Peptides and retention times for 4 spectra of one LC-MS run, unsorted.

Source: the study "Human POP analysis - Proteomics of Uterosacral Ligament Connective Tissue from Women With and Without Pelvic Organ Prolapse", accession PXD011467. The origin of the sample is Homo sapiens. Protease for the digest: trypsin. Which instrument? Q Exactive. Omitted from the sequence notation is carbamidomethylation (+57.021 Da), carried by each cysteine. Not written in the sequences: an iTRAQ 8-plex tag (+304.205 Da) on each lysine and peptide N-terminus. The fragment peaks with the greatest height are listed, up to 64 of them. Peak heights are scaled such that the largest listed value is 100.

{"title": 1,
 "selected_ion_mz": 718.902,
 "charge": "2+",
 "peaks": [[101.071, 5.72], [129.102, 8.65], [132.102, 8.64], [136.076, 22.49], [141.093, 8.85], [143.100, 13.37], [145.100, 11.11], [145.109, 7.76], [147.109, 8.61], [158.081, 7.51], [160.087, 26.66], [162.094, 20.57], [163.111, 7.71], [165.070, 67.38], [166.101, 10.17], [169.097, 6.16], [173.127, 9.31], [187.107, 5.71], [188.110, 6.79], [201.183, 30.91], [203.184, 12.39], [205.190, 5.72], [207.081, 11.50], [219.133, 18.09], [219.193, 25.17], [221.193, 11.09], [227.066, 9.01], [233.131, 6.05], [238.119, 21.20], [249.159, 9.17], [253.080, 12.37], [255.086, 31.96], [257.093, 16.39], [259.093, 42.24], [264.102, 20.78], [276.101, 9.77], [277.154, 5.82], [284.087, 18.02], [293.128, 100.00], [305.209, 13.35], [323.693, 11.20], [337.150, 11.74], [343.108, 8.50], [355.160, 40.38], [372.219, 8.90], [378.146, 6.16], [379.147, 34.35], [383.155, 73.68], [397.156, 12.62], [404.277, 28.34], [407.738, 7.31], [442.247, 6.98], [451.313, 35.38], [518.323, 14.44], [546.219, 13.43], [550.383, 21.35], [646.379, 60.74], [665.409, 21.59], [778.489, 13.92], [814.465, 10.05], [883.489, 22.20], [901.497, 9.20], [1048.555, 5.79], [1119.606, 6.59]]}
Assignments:
* 132.102 = y1 +L
* 219.133 = y2 +S
* 404.277 = b1 +V
* 518.323 = b2 +N
* 646.379 = b3 +Q
* 814.465 = b5 +PA
* 901.497 = b6 +S
* 1048.555 = b7 +F
* 1119.606 = b8 +A
* 883.489 = b6-H2O
* 101.071 = imm(Q)
* 305.209 = intact tag
Possible identities:
  VNQPASFAVSL: 0.99
RT: 68.6 min

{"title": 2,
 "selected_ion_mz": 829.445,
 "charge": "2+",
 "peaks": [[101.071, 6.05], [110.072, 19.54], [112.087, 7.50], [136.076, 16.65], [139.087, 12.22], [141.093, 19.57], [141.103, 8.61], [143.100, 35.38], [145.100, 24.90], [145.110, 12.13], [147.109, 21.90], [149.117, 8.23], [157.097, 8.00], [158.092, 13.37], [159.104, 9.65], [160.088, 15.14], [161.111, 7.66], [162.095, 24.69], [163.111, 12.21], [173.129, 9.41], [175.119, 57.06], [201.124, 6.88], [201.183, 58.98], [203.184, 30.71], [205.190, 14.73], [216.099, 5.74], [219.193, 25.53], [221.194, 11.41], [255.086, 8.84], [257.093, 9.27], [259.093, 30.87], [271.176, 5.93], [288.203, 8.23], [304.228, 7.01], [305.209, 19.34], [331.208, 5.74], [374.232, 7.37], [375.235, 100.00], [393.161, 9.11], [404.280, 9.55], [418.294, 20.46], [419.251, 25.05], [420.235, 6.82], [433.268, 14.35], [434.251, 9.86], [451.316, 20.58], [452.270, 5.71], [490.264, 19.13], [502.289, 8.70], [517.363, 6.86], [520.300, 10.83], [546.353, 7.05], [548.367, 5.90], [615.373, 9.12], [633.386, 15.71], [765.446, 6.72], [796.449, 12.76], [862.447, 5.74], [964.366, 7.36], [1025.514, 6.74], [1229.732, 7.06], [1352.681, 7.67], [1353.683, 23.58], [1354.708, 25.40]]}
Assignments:
* 175.119 = y1 +R
* 288.203 = y2 +L
* 375.235 = y3 +S
* 490.264 = y4 +N[Deamidated]
* 862.447 = y7 +LQM
* 1025.514 = y8 +Y
* 419.251 = b1 +N
* 520.300 = b2 +T
* 633.386 = b3 +L
* 796.449 = b4 +Y
* 158.092 = y1-NH3
* 271.176 = y2-NH3
* 502.289 = b2-H2O
* 615.373 = b3-H2O
* 1352.681 = b9-H2O
* 1353.683 = b9-NH3
* 101.071 = imm(Q)
* 112.087 = imm(R-NH3)
* 136.076 = imm(Y)
Possible identities:
  NTLYLQMN[Deamidated]SLR: 0.98
RT: 49.5 min

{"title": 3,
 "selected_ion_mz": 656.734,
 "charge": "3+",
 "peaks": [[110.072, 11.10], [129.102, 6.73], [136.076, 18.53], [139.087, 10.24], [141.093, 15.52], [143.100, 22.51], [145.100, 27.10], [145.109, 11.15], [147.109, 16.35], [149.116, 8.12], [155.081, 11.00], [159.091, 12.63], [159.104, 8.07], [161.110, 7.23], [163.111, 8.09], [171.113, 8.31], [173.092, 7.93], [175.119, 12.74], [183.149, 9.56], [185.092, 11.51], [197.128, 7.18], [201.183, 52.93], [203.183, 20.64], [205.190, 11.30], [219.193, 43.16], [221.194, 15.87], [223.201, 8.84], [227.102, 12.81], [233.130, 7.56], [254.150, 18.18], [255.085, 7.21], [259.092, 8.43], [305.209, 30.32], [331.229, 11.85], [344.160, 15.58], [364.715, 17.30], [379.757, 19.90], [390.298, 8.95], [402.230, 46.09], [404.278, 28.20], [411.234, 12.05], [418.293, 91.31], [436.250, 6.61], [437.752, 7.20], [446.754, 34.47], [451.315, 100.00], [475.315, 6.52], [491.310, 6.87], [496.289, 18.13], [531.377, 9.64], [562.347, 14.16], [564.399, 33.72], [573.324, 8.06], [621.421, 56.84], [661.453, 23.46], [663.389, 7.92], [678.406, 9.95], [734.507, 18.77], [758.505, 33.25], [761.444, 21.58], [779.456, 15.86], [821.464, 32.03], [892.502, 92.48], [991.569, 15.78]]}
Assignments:
* 451.315 = y1 +K
* 564.399 = y2 +L
* 621.421 = y3 +G
* 734.507 = y4 +L
* 404.278 = b1 +V
* 491.310 = b2 +S
* 562.347 = b3 +A
* 663.389 = b4 +T
* 821.464 = b6 +TG
* 892.502 = b7 +A
* 991.569 = b8 +V
* 305.209 = intact tag
Possible identities:
  VSATTGAVATALGLK: 0.99
RT: 64.5 min

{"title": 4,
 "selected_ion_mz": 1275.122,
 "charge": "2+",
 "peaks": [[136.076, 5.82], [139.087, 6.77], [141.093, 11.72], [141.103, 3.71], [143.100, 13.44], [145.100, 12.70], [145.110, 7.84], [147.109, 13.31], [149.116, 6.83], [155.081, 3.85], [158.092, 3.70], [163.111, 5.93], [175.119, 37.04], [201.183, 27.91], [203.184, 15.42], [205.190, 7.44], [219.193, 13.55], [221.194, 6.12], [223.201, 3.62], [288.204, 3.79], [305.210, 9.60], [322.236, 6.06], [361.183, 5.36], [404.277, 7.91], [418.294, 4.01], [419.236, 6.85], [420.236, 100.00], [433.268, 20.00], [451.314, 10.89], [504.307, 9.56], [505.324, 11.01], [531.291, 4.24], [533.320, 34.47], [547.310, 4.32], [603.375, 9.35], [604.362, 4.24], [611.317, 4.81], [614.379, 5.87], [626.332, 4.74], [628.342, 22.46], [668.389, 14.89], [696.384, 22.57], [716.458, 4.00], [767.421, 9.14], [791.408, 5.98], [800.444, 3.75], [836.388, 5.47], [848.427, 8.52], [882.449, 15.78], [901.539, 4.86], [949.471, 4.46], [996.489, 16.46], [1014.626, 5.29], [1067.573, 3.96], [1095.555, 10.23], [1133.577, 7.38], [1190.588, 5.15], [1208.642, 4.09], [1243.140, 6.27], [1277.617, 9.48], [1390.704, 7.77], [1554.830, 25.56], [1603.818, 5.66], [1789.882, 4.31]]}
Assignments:
* 175.119 = y1 +R
* 361.183 = y3 +AD
* 531.291 = y5 +GI
* 628.342 = y6 +P
* 791.408 = y7 +Y
* 420.236 = b1 +D
* 533.320 = b2 +L
* 696.384 = b3 +Y
* 767.421 = b4 +A
* 882.449 = b5 +N[Deamidated]
* 996.489 = b6 +N
* 1095.555 = b7 +V
* 1208.642 = b8 +L
* 158.092 = y1-NH3
* 611.317 = y6-NH3
* 505.324 = a2
* 668.389 = a3
* 155.081 = internal PG
* 136.076 = imm(Y)
* 305.210 = intact tag
Possible identities:
  DLYAN[Deamidated]NVLSGGTTM[Oxidation]YPGIADR: 0.98
RT: 56.4 min